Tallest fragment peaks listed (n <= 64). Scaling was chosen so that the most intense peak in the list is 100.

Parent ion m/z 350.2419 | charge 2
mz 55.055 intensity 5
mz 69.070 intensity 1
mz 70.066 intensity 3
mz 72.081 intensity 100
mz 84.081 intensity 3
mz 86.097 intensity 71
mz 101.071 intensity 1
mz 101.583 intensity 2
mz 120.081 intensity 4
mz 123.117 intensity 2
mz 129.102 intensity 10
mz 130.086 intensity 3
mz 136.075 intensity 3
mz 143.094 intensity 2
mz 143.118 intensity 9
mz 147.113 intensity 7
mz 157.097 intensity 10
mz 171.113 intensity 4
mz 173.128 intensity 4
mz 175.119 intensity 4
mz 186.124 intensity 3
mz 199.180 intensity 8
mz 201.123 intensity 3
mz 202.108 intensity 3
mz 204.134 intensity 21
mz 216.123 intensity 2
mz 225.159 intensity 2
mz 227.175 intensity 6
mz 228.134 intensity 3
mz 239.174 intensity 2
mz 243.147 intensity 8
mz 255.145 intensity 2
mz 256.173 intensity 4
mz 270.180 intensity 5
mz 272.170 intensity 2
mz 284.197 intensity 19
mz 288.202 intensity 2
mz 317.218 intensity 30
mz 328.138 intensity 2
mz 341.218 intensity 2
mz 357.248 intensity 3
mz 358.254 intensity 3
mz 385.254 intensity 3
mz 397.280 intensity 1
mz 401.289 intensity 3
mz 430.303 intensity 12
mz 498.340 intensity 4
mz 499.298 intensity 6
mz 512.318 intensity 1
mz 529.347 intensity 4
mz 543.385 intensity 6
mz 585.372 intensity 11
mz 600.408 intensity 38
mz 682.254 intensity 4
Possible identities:
1. VGLIIGK, probability 0.99
Calculated monoisotopic mass: 698.4691 Da
Error: +0.3 ppm
Explained intensity: 77%
Peaks accounted for:
72.081	imm(V)
84.081	imm(K-17)
86.097	imm(L/I)
129.102	a2
130.086	y1-17
143.118	int GL-28
147.113	y1
157.097	b2
171.113	int GL
186.124	y2-18
199.180	int LI-28
204.134	y2
227.175	int LI
270.180	b3
284.197	int GLI
317.218	y3
397.280	int GLII
430.303	y4
543.385	y5
600.408	y6

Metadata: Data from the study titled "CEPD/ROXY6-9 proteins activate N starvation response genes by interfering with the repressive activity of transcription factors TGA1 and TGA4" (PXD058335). Species of origin: Arabidopsis thaliana. Proximity labeling (TurboID) was used to identify proteins near the glutaredoxin-like protein ROXY9/CEPD in Arabidopsis roots, to understand how CEPDs activate nitrogen starvation response genes through TGA1/TGA4 transcription factors. Roots from UBQ10:HA2-TurboID-ROXY9 lines (cepd quadruple mutant background) and a UBQ10:HA2-TurboID control line, grown under full-nutrition or full-to-low nitrogen transfer regimes, were biotin-labeled in 4 independent experiments. Peptides were generated by digestion with trypsin. The instrument used was Q Exactive HF. Fragments with a clear isotope pattern were recalculated as singly charged ions.